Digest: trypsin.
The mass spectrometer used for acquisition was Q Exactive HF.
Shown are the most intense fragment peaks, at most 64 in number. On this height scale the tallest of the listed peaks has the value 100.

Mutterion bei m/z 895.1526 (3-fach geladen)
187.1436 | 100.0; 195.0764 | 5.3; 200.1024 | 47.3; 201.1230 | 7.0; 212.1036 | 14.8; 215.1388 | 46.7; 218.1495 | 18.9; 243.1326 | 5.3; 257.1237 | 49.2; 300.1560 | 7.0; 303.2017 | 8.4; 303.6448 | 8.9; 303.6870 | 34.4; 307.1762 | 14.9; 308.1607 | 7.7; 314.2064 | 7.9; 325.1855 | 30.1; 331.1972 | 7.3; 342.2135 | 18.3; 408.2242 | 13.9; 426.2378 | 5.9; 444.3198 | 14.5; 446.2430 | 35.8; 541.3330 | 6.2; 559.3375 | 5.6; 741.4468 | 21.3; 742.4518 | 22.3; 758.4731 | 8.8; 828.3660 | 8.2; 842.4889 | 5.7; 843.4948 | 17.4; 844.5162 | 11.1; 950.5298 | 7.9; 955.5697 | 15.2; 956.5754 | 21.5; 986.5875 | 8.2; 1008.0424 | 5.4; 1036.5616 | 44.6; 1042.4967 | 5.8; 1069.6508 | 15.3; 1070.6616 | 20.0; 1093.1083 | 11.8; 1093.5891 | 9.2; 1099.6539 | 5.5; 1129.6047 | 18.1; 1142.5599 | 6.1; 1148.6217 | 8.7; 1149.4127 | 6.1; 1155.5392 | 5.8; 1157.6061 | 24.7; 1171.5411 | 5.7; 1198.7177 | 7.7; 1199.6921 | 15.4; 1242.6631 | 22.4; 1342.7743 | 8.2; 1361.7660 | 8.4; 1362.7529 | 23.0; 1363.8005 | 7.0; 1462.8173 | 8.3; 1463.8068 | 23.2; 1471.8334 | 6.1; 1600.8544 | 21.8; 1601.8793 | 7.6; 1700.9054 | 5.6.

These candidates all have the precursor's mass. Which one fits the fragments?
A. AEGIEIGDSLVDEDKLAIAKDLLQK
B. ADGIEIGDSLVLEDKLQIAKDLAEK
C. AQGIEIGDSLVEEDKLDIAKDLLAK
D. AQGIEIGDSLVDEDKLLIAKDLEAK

Candidate C. Ion types: b and y; matched: 1 for A, 0 for B, 17 for C and 10 for D.

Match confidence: secure
Annotation:
ion	m/z
b2	200.1024
y2-NH3	201.1230
y2	218.1495
b3	257.1237
internal GIE	300.1560
y3-NH3	314.2064
y4	444.3198
y5-H2O	541.3330
y5	559.3375
y7-NH3	741.4468
y7	758.4731
y17++	950.5298
y9	986.5875
y18++	1008.0424
y19++	1036.5616
y20++	1093.1083
y10	1099.6539
y21-H2O++	1148.6217
y21++	1157.6061
y23++	1242.6631
y12	1342.7743
y13	1471.8334
y14	1600.8544